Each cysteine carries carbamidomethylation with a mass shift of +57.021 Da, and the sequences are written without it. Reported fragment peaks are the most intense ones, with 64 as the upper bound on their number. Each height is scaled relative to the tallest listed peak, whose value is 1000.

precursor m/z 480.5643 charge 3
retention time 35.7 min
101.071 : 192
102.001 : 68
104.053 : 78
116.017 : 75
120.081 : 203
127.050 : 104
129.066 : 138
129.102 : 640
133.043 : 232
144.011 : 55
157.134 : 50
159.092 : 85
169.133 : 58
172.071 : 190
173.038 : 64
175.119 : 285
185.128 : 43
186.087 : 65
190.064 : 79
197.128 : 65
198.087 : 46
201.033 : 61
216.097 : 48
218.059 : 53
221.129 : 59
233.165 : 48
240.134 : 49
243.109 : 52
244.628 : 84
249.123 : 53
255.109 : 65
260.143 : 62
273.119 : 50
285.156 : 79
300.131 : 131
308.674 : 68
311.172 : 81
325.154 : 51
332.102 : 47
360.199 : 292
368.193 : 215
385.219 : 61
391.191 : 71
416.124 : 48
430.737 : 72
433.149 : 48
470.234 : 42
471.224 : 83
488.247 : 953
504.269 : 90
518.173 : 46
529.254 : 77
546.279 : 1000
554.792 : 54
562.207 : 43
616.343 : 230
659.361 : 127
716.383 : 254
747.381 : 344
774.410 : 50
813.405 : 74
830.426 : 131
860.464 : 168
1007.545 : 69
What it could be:
1. CGNTFLMKPSER (confidence 99%)
PTMs: only the fixed ones; Elemental formula: C60H98N18O19S2; Explained intensity: 58%; Backbone bonds with an ion: 9 of 11; Protein: Methylmalonate-semialdehyde/malonate-semialdehyde dehydrogenase [acylating], mitochondrial (ALDH6A1, Q02252); Position in protein: 202-213; Neutral mass: 1438.671 Da; Order taken from the database: C1-G2, S10-E11
Fragment ions:
546.279	y9-NH3^2
488.247	y4
747.381	y6
175.119	y1
133.043	a1
616.343	y5
120.081	imm F
172.071	internal GN
860.464	y7
504.269	y8^2
244.628	y4^2
471.224	y4-NH3
190.064	a2
104.053	imm M
430.737	y7^2
391.191	y3
1007.545	y8
308.674	y5^2
255.109	internal GNT-H2O
260.143	internal MK
221.129	internal TF-CO
554.792	y9^2
218.059	b2
249.123	internal TF
273.119	internal GNT
216.097	internal NT
433.149	b4
416.124	b4-NH3
332.102	b3
198.087	internal NT-H2O
562.207	b5-H2O
470.234	y4-H2O

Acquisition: The biological source of the sample is Homo sapiens. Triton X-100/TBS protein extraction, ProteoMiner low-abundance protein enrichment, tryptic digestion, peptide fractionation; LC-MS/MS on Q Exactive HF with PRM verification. Conditions of this sample: material: liver tissue; method: LC-MS/MS, Q Exactive HF. Dissociation method: HCD.